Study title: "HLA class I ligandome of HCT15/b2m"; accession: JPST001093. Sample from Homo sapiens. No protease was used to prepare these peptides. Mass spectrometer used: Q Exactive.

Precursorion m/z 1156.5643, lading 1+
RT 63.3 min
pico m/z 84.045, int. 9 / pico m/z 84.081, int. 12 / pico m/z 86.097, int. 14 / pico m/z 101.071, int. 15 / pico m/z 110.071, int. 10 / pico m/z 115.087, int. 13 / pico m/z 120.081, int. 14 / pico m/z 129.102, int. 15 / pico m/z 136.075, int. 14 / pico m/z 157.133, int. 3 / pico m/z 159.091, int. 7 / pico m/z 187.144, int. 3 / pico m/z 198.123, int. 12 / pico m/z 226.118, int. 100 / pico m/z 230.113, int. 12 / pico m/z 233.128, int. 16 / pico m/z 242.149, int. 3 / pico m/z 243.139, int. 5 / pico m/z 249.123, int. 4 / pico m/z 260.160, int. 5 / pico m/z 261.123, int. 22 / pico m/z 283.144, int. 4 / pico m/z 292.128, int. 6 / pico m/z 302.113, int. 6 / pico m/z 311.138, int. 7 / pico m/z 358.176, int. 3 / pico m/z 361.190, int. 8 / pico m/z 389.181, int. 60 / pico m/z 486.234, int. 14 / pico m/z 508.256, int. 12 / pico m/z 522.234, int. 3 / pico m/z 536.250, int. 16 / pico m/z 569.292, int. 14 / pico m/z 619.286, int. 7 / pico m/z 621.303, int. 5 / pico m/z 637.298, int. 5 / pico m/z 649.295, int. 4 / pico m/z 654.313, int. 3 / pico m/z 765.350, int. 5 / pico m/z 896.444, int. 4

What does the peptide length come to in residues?
It contains 9 residues.

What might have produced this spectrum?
{"PYPQYFTQL": "99%"}

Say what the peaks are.
260.16 y2; 896.44 y7; 261.12 b2; 358.18 b3; 486.23 b4; 649.30 b5; 242.15 y2-H2O; 654.31 y5-NH3; 233.13 a2; 621.30 a5; 389.18 YPQ internal; 536.25 PQYF internal; 637.30 PQYFT internal; 765.35 PQYFTQ internal; 84.05 imm. Q-NH3; 86.10 imm. L/I; 101.07 imm. Q; 120.08 imm. F; 136.08 imm. Y

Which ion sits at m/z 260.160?
At m/z 260.160 the ion is y2, which denotes the last 2 residues (QL), charge 1+.

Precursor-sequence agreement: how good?
Compared with the calculated m/z (1156.5673), the error amounts to -2.6 ppm.

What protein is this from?
Inactive hydroxysteroid dehydrogenase-like protein 1 (HSDL1, Q3SXM5), residues 157 to 165.